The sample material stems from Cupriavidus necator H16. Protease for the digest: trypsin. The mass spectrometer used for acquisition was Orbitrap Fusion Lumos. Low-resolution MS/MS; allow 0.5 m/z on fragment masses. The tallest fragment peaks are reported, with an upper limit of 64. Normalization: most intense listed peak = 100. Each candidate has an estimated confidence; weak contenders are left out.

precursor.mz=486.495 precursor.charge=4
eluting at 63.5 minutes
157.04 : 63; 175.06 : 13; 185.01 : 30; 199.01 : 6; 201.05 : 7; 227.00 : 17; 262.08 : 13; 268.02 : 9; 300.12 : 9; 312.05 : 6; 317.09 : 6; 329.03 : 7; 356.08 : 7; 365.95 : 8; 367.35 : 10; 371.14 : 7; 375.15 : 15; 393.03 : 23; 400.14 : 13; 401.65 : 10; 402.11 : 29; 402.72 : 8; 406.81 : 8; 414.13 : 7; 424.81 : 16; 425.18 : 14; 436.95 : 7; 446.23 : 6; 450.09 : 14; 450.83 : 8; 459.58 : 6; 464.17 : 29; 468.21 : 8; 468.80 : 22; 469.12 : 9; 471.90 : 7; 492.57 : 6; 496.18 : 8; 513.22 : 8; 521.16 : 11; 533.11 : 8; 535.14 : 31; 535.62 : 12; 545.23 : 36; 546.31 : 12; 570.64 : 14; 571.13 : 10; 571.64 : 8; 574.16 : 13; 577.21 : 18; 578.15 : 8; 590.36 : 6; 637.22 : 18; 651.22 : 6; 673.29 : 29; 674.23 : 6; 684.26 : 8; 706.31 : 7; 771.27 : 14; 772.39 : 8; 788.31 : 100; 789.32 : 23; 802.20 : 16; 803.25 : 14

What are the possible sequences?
{"AGGHDVHGAPLGAPEIAAM[Oxidation]R": "99%"}

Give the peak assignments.
157.04 y1-H2O | 175.06 y1 | 365.95 b8++ | 393.03 y3 | 401.65 b9++ | 450.09 b10++ | 464.17 y4 | 535.14 b12++ | 570.64 b13++ | 577.21 y5 | 578.15 y5 M+1 | 706.31 y6 | 802.20 b9 | 803.25 y7

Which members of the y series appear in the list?
y1, y3, y4, y5, y6 and y7.

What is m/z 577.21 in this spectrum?
Ion: y5. m/z: 577.21. Corresponds to the last 5 residues (IAAMR), charge 1+.

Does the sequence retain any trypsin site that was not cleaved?
None present.

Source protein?
Transketolase, chromosomal (cbbTC, P21725), residues 261 to 280 (not unique: other genes encoding it, 1).